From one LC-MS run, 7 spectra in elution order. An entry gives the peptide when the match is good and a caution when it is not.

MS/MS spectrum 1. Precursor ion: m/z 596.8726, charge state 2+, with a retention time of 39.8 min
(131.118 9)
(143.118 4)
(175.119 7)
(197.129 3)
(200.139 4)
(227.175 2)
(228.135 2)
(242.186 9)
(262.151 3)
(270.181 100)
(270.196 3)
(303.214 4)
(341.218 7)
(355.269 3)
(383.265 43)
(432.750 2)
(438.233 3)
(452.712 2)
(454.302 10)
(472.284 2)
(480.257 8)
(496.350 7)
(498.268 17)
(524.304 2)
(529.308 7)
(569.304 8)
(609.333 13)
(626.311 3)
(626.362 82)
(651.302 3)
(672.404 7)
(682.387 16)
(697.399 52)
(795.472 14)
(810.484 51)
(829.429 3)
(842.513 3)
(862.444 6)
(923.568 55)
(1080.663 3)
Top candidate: (+27.99)-IKIIAPPERK, 0.50; alternatively IK(+27.99)IIAPPERK, 0.40
What each peak is (first sequence): b2+ (270.18), y5+ (626.36), y8+ (923.57), y6+ (697.40), y7+ (810.48), b3+ (383.27), y5-NH3+ (609.33), a2+ (242.19), int(PPER) (480.26), y4+ (529.31), b4+ (496.35), y2+ (303.21), a3+ (355.27), int(II) (227.18)

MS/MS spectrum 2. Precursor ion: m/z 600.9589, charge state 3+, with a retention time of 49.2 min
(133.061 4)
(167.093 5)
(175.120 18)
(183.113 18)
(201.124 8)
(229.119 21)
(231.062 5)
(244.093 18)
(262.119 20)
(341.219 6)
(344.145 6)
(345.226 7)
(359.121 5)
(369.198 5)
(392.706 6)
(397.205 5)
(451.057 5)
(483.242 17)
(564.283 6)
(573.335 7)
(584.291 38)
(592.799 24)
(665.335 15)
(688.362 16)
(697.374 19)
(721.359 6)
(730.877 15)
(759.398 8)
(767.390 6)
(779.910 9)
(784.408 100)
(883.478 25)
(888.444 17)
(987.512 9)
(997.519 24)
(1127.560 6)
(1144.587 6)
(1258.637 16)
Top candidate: LDDQANFNVSLTNH(+57.02)R, 0.90
What each peak is: y6+ (784.41), y4+ (584.29), y7+ (883.48), y8+ (997.52), b2+ (229.12), int(NF) (262.12), y5+ (697.37), y1+ (175.12), int(DQ) (244.09), y3+ (483.24), y10+ (1258.64), y11++ (665.34), a2+ (201.12), y6-NH3+ (767.39), y9-NH3++ (564.28), y6++ (392.71), y9+ (1144.59), b3+ (344.15), y9-NH3+ (1127.56), int(DDQ) (359.12), int(DD) (231.06), y2+ (369.20)

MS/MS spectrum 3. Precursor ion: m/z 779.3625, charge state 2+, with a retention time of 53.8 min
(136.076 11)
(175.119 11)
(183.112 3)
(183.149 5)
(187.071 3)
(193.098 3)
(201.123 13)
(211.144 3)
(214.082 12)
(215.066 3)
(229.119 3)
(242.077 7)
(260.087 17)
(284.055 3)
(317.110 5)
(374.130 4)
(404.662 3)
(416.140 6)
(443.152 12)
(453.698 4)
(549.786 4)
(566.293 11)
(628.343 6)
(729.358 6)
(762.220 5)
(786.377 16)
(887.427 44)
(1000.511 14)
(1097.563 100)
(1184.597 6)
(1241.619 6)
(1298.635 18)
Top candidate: (+57.02)-SDGGSPITGYYVER, 0.65; alternatively SD(+57.02)GGSPITGYYVER, 0.05
What each peak is (first sequence): y9+ (1097.56), y7+ (887.43), y12+ (1298.64), b2+ (260.09), y6+ (786.38), y8+ (1000.51), int(VE-CO) (201.12), b5-H2O+ (443.15), immonium Y (136.08), y4+ (566.29), y1+ (175.12), b2-H2O+ (242.08), y10+ (1184.60), y11+ (1241.62), y5+ (729.36), int(PI-CO) (183.15), b3+ (317.11), b4+ (374.13), int(PI) (211.14), int(VE) (229.12)

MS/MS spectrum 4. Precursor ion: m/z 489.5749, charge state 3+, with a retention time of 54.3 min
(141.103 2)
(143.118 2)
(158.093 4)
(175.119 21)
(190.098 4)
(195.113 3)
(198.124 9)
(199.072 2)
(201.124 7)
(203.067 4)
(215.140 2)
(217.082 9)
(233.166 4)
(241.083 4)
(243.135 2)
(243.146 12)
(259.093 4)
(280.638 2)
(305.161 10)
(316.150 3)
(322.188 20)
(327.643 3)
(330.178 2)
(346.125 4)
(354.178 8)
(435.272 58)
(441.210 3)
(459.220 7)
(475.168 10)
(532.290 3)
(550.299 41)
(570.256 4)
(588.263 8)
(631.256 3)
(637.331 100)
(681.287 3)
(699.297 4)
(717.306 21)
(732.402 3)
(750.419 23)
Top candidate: (+57.02)-GKSEEELSDLFR, 0.70
What each peak is: y5+ (637.33), y3+ (435.27), y4+ (550.30), y6+ (750.42), y1+ (175.12), b6+ (717.31), y2+ (322.19), b2+ (243.15), y2-NH3+ (305.16), int(SEEE) (475.17), int(SE) (217.08), b5+ (588.26), int(LS) (201.12), b4+ (459.22), b6-H2O+ (699.30), int(EE-H2O) (241.08), b5-H2O+ (570.26), int(EE) (259.09), int(SEE) (346.13), y1-NH3+ (158.09), int(SD) (203.07), int(LSD) (316.15), y6-H2O+ (732.40), y4-H2O+ (532.29), b4-H2O+ (441.21), b3+ (330.18), int(SE-H2O) (199.07), int(EL) (243.14), int(EL-CO) (215.14)

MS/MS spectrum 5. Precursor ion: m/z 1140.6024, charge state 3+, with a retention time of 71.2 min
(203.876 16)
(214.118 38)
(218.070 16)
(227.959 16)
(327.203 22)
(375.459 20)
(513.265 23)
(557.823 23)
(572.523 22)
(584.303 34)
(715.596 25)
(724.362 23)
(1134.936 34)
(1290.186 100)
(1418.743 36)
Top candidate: (+57.02)-VGLGEAASVPGTVKPEDKLEAPELDLDSELRK, 0.40
What each peak is: y23++ (1290.19), b2+ (214.12), y26++ (1418.74), b6+ (584.30), parent-NH3+++ (1134.94), b8-H2O+ (724.36), b5+ (513.27), b3+ (327.20)

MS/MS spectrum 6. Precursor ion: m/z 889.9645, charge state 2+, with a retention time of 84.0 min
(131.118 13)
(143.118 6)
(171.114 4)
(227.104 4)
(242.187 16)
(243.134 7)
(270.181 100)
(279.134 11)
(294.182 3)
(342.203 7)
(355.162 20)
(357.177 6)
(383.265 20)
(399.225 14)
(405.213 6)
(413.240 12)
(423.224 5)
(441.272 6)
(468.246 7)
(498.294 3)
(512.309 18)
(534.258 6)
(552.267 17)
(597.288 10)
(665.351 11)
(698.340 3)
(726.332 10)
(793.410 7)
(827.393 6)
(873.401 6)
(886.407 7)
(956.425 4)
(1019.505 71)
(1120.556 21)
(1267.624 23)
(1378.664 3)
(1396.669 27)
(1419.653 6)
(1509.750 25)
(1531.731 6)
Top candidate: IK(+27.99)IEFTPEQIEEFK, 0.85
What each peak is: b2+ (270.18), y8+ (1019.51), y11+ (1396.67), y12+ (1509.75), y10+ (1267.62), y9+ (1120.56), int(PEQ) (355.16), b3+ (383.27), b4+ (512.31), y4+ (552.27), a2+ (242.19), int(K(+27.99)IE) (399.23), y5+ (665.35), int(PEQIE) (597.29), int(PEQIEE) (726.33), int(IE) (243.13), int(PEQI) (468.25), y6+ (793.41), y3-H2O+ (405.21), y4-H2O+ (534.26), y3+ (423.22), int(PE) (227.10), y11-H2O+ (1378.66), y2+ (294.18)

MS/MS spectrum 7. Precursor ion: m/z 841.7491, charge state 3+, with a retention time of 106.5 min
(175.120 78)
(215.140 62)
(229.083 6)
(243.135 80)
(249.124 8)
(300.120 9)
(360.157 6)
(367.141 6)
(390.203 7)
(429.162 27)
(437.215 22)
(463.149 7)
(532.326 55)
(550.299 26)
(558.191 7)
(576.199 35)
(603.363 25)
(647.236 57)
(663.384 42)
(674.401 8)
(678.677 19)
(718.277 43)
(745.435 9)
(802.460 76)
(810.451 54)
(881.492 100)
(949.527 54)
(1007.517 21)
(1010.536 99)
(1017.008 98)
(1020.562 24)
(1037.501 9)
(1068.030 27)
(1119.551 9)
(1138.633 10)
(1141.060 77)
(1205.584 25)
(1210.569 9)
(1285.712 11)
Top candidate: IEFTPEQIEEFKEAFLLFDR, carrying a sodium ion in place of a proton (+21.982 Da) at an undetermined site, 0.90
What each peak is: y7+ (881.49), y8+ (1010.54), y16++ (1017.01), b2+ (243.14), y1+ (175.12), y18++ (1141.06), a2+ (215.14), y6+ (810.45), y5+ (663.38), y4+ (550.30), y19++ (1205.58), y3+ (437.22), y10+ (1285.71), y9+ (1138.63), int(FT) (249.12), b3+ (390.20)

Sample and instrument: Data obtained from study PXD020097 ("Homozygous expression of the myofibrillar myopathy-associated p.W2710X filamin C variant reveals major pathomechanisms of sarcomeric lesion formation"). This one is from Mus musculus. The study examines homozygous knock-in mice carrying the myofibrillar myopathy-associated filamin C p.W2711X truncation to uncover mechanisms of sarcomeric lesion formation. Type I and type II fibers were laser-microdissected from soleus muscle of homozygous and wild-type mice and compared by label-free spectral-counting proteomics. Laser microdissection of type I and II soleus fiber sarcoplasm; formic acid lysis, reduction/alkylation, tryptic digestion; ~200 ng peptides on UltiMate 3000 nano LC coupled to Q Exactive, label-free DDA; Mascot search, spectral counting. The sample: material: soleus muscle fiber sarcoplasm, laser-microdissected; extract: tryptic digest. The enzyme used for digestion was trypsin. Spectrometer: Q Exactive.